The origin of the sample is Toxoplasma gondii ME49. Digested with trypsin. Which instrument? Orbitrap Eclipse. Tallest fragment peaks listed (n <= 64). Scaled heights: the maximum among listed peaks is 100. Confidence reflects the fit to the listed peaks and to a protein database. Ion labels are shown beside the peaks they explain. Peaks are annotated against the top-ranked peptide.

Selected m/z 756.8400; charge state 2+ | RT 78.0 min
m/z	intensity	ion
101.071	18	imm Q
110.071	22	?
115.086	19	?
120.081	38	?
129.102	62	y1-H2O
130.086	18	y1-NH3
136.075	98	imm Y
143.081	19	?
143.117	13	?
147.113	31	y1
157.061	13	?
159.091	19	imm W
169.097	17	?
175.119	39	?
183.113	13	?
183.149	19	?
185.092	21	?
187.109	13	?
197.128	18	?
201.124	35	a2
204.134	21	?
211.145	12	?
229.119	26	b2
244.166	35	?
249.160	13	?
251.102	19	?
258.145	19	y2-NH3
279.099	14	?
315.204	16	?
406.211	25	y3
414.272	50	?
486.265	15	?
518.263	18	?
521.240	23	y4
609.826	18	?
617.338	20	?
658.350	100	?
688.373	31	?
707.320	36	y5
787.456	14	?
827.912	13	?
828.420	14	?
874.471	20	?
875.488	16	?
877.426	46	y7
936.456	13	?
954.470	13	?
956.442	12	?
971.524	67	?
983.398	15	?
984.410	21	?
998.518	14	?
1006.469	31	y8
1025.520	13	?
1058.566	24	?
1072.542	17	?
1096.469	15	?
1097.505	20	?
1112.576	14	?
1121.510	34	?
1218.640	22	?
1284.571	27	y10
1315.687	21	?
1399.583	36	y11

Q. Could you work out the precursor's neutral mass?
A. The calculation (m/z − 1.00728) × 2 returns 1511.665 Da.

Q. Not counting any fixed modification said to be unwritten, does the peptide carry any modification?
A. Nope.

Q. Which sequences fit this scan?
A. IDYDEGLWDMQK, 99%